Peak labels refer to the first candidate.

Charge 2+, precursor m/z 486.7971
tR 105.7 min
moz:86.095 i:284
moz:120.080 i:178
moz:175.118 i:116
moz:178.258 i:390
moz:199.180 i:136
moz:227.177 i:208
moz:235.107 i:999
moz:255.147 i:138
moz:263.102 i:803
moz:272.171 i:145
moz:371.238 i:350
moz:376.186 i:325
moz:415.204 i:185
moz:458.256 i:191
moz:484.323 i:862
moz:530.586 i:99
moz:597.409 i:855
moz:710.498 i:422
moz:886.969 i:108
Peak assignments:
86.095 → imm L/I
120.080 → imm F
175.118 → y(1)
199.180 → LL-28 internal
227.177 → LL internal
235.107 → a(2)
255.147 → y(2)-17
263.102 → b(2)
272.171 → y(2)
371.238 → y(3)
376.186 → b(3)
484.323 → y(4)
597.409 → y(5)
710.498 → y(6)
Potential peptides:
* DFLLLVPR | 99%
Mods: none; Molecular formula: C47H77N11O11; Theoretical neutral mass: 971.5804 Da; Precursor mass error: -0.8 ppm; Backbone bonds with an ion: 6 of 7; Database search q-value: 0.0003; Neutral mass: 971.580 Da

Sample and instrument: Recorded for this sample: organism: Saccharomyces cerevisiae. The digestion used trypsin. The fragments were produced by HCD.